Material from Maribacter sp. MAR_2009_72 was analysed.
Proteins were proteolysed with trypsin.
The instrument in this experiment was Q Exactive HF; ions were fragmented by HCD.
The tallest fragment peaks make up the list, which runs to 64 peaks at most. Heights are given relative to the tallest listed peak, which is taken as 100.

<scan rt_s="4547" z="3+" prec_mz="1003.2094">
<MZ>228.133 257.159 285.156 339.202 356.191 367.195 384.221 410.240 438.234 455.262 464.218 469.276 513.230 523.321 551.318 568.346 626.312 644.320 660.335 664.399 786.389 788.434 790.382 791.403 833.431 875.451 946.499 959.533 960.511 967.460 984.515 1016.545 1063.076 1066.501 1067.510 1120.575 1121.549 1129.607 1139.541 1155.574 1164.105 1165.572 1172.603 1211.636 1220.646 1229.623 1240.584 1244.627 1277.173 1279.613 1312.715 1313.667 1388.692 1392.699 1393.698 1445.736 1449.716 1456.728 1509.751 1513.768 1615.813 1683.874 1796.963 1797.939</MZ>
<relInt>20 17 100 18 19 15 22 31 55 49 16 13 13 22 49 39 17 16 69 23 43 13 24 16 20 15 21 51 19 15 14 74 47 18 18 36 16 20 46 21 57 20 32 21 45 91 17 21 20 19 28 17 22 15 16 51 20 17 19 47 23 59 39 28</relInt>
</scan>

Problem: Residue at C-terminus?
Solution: Lysine [K].

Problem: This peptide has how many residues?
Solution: Length: 31 residues.

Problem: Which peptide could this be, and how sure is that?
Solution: GNLVAIISN(deam)GTAVLGLGNIGPEASKPVMEGK
ID confidence: 98%

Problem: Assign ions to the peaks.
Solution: NL internal at 228.133, a3 at 257.159, b3 at 285.156, b4-NH3 at 367.195, b4 at 384.221, y8^2 at 438.234, b5 at 455.262, y4 at 464.218, b6-NH3 at 551.318, b6 at 568.346, y6 at 660.335, b7-NH3 at 664.399, y7 at 788.434, y17-H2O^2 at 833.431, y8 at 875.451, y9 at 946.499, y22^2 at 1063.076, y23^2 at 1120.575, y11-NH3 at 1155.574, y24^2 at 1164.105, y11 at 1172.603, y25-H2O^2 at 1211.636, y25^2 at 1220.646, y12 at 1229.623, y26^2 at 1277.173, y27^2 at 1312.715, y14 at 1456.728, y15 at 1513.768, y17 at 1683.874, y18 at 1796.963

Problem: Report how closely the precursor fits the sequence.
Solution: From the calculated m/z, 1003.2093, an error of +0.1 ppm follows.